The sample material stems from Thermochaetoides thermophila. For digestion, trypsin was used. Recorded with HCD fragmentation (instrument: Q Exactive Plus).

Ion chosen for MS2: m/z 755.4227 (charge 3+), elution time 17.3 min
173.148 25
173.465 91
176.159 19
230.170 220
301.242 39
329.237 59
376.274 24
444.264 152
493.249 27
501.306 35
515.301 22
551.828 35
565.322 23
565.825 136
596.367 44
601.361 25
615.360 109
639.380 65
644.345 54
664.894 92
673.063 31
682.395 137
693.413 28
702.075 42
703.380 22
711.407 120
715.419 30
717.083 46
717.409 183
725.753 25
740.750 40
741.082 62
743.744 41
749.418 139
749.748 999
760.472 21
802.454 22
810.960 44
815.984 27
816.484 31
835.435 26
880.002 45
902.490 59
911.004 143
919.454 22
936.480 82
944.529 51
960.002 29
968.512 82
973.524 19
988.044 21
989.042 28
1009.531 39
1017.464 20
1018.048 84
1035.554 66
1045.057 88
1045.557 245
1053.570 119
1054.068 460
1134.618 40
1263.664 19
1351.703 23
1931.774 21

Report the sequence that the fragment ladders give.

Taking the precursor at m/z 755.4227 with its charge of 3+, we get a neutral mass of 2263.246 Da.

Take water plus a proton (19.018) as the start and read the y series from the C-terminus:
y ion 835.435: +816.417 = a gap of unknown composition
y ion 936.480: +101.045 = T
y ion 1035.554: +99.074 = V
y ion 1134.618: +99.064 = V
y ion 1263.664: +129.046 = E
Remainder from the last y ion to MH+: 1000.59 = a gap of unknown composition

b fragments, read from the N-terminus, starting with one proton (1.007):
b1 329.237: +328.230 = V with the terminal +229.16
b2 444.264: +115.027 = D
b3 515.301: +71.037 = A
b4 644.345: +129.044 = E

b 644.345 plus y 1263.664 differs from the neutral mass plus two protons by 357.25 = K(+229.16)

That gives (+229.16)-VDAEK(+229.16)EVVT[gap 816.417]; these steps do not settle the rest.

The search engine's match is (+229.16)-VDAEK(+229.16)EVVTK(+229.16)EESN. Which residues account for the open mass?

The gap of 816.417 is K(+229.16)EESN, calculated 816.418.
Whole peptide: calculated 2263.252 Da, measured 2263.246.

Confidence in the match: confident, 99%
Peaks accounted for:
mz,ion
230.170,tag ion
301.242,a1
329.237,b1
444.264,b2
501.306,b5++
515.301,b3
565.825,b6++
615.360,b7++
644.345,b4
664.894,b8++
703.380,int K(+229.16)EES
715.419,b9++
749.418,precursor-H2O+++
749.748,precursor-NH3+++
802.454,y10-NH3++
810.960,y10++
835.435,y5
902.490,y12-NH3++
911.004,y12++
919.454,y6-NH3
936.480,y6
960.002,y13-NH3++
968.512,y13++
1035.554,y7
1134.618,y8
1263.664,y9